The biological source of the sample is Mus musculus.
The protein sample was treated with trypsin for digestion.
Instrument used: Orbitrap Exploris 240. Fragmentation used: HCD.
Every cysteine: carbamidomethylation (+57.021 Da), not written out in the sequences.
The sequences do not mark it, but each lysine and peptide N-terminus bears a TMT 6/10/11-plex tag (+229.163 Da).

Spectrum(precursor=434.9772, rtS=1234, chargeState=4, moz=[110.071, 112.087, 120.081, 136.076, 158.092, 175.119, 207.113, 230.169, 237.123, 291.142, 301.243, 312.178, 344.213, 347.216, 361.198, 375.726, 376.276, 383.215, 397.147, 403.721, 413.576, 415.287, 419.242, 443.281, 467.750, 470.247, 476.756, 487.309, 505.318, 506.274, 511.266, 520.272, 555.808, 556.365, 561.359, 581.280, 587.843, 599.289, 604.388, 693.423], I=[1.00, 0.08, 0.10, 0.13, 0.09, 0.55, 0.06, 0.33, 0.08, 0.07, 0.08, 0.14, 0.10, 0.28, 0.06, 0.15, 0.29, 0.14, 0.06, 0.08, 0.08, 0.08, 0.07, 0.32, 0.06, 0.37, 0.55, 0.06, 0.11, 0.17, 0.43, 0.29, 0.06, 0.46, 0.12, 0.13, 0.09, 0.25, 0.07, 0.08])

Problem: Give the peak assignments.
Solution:
175.119,y1 +R
312.178,y2 +H
383.215,y3 +A
470.247,y4 +S
599.289,y5 +E
344.213,b1 +N
443.281,b2 +V
556.365,b3 +I
693.423,b4 +H
347.216,b4++
375.726,b5++ +G
419.242,b6++ +S
476.756,b7++ +D
520.272,b8++ +S
158.092,y1-NH3
581.280,y5-H2O
291.142,y5-H2O++
467.750,b7-H2O++
511.266,b8-H2O++
415.287,a2
397.147,internal HGSD
110.071,H immonium
112.087,R-NH3 immonium
230.169,intact tag

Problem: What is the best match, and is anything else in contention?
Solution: {"NVIHGSDSVESAHR": 0.99}

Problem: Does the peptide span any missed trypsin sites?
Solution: It has none.